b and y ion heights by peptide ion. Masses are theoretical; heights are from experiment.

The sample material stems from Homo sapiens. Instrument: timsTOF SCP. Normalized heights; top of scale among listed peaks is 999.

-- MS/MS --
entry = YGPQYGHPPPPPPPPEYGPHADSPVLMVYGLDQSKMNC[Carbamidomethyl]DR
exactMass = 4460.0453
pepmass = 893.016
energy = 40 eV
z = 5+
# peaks
446.203=327 [b4]
450.704=999 [b8^2]
499.230=378 [b9^2]
547.756=237 [b10^2]
564.219=551 [y4]
577.240=58 [y9^2]
596.283=487 [b11^2]
609.267=263 [b5]
633.782=442 [y10^2]
662.293=340 [y11^2]
666.288=314 [b6]
693.336=64 [b13^2]
695.260=160 [y5]
741.862=269 [b14^2]
790.388=230 [b15^2]
793.359=487 [y13^2]
803.347=307 [b7]
854.910=704 [b16^2]
900.400=423 [b8]
910.387=365 [y7]
997.453=256 [b9]
1038.446=295 [y8]
1323.578=519 [y11]

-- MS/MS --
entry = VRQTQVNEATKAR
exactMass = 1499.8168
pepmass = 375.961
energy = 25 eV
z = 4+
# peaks
246.156=240 [y2]
256.177=759 [b2]
338.193=893 [y6^2]
374.251=586 [y3]
384.235=432 [b3]
475.299=999 [y4]
485.283=183 [b4]
546.336=624 [y5]
613.342=461 [b5]
675.378=509 [y6]

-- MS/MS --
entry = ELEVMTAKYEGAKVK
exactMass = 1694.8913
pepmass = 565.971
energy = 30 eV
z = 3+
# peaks
372.177=440 [b3]
374.276=315 [y3]
451.736=387 [b8^2]
461.771=553 [y8^2]
497.290=214 [y9^2]
502.335=375 [y5]
547.814=387 [y10^2]
602.285=452 [b5]
613.334=256 [y11^2]
631.377=999 [y6]
662.868=482 [y12^2]
727.390=321 [y13^2]
775.400=244 [b14^2]
794.441=280 [y7]
993.573=172 [y9]

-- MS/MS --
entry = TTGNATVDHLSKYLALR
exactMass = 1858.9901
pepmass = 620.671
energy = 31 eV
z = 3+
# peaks
359.240=364 [y3]
425.761=999 [y7^2]
472.324=915 [y4]
550.832=439 [y9^2]
635.388=448 [y5]
657.880=252 [y11^2]
694.844=990 [b13^2]
708.404=570 [y12^2]
743.922=831 [y13^2]
751.386=103 [b14^2]
763.482=187 [y6]
800.944=747 [y14^2]
829.455=747 [y15^2]
850.515=448 [y7]
879.979=318 [y16^2]
963.599=579 [y8]

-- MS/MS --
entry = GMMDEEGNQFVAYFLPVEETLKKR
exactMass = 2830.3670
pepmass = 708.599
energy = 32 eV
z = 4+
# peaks
303.214=457 [y2]
320.110=110 [b3]
431.309=306 [y3]
435.137=371 [b4]
452.267=271 [y7^2]
501.801=326 [y8^2]
544.393=226 [y4]
550.327=999 [y9^2]
564.179=371 [b5]
606.869=728 [y10^2]
645.441=316 [y5]
680.403=271 [y11^2]
693.222=231 [b6]
750.243=216 [b7]
761.935=316 [y12^2]
774.483=371 [y6]
797.454=276 [y13^2]
846.988=502 [y14^2]
864.286=271 [b8]
903.526=311 [y7]
920.522=311 [y15^2]
992.345=306 [b9]
1002.594=211 [y8]
1070.083=407 [y18^2]
1099.647=457 [y9]
1139.413=110 [b10]
1309.519=65 [b12]
1387.680=256 [y23^2]

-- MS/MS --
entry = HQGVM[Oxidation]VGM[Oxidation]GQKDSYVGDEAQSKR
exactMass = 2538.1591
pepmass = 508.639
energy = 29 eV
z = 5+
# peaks
266.125=560 [b2]
323.146=472 [b3]
359.696=758 [y6^2]
390.246=406 [y3]
417.209=549 [y7^2]
422.215=999 [b4]
445.720=812 [y8^2]
495.254=801 [y9^2]
518.305=538 [y4]
569.250=274 [b5]
589.342=746 [y5]
668.318=604 [b6]
694.308=472 [b13^2]
718.384=604 [y6]
890.433=659 [y8]
936.431=285 [y17^2]

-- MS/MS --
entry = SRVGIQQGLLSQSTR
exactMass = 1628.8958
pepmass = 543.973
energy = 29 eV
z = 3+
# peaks
276.167=454 [y2]
321.190=564 [b6^2]
343.209=746 [b3]
363.199=493 [y3]
400.230=422 [b4]
413.730=487 [b8^2]
470.272=357 [b9^2]
491.257=460 [y4]
495.272=298 [y9^2]
513.314=655 [b5]
578.289=448 [y5]
615.844=363 [y11^2]
641.373=441 [b6]
691.373=999 [y6]
728.399=460 [b14^2]
769.432=324 [b7]
804.457=603 [y7]
826.453=331 [b8]
861.479=208 [y8]
939.537=130 [b9]
989.537=292 [y9]

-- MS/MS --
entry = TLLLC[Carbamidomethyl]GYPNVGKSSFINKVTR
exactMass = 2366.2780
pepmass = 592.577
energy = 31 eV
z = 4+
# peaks
215.139=712 [b2]
276.167=689 [y2]
328.223=769 [b3]
375.235=574 [y3]
439.266=758 [y7^2]
441.307=964 [b4]
482.782=494 [y8^2]
503.330=643 [y4]
526.298=689 [y9^2]
590.346=632 [y10^2]
617.373=953 [y5]
618.857=964 [y11^2]
658.855=413 [b12^2]
668.391=230 [y12^2]
725.412=884 [y13^2]
745.887=723 [b14^2]
773.939=987 [y14^2]
855.470=838 [y15^2]
877.525=586 [y7]
883.981=758 [y16^2]
963.996=700 [y17^2]
964.557=471 [y8]
1020.538=999 [y18^2]
1051.589=138 [y9]